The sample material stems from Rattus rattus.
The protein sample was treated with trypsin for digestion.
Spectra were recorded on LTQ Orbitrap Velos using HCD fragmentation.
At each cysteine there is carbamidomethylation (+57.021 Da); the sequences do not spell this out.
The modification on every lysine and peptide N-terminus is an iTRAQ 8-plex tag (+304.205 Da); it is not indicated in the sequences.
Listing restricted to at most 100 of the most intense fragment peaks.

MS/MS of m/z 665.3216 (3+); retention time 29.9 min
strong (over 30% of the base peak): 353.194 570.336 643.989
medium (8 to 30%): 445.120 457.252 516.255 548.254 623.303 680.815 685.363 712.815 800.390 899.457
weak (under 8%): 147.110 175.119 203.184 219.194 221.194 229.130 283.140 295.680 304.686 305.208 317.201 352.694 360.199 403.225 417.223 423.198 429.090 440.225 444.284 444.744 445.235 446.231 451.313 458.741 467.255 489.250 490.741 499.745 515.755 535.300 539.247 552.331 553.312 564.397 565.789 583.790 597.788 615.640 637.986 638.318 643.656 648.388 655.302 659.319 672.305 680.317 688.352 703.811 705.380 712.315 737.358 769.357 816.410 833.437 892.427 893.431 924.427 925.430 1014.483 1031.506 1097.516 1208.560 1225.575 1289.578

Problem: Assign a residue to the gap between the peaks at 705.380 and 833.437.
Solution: Gap: 128.057 | Match: glutamine (Q) | Residue mass: 128.059

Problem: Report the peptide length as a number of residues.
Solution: Length: 14 residues.

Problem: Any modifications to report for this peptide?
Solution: Yes. What should be reported: oxidation on M5.

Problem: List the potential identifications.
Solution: REDQM[Oxidation]DVDDLPGQR
How sure: 99%

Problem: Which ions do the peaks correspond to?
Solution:
- y1 +R, 175.119
- y3 +GQ, 360.199
- y4 +P, 457.252
- y4^2, 229.130
- y5 +L, 570.336
- y6 +D, 685.363
- y7 +D, 800.390
- y8 +V, 899.457
- y9 +D, 1014.483
- y11 +QM[Oxidation], 1289.578
- b2^2 +RE, 295.680
- b3 +D, 705.380
- b3^2, 353.194
- b4 +Q, 833.437
- b4^2, 417.223
- b5^2 +M[Oxidation], 490.741
- b6^2 +D, 548.254
- b7^2 +V, 597.788
- b8^2 +D, 655.302
- b9^2 +D, 712.815
- b10^2 +L, 769.357
- y4-NH3, 440.225
- y5-NH3, 553.312
- y10-CH4SO, 1097.516
- y11-CH4SO, 1225.575
- b3-NH3, 688.352
- b4-NH3, 816.410
- b6-CH4SO, 1031.506
- b6-H2O^2, 539.247
- b9-H2O^2, 703.811
- p-CH4SO^3, 643.989
- p-H2O^3, 659.319
- PGQ internal, 283.140
- cleaved tag, 305.208

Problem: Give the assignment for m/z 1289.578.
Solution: For m/z 1289.578, the assignment is y11: the last 11 residues (QMDVDDLPGQR), charge 1+.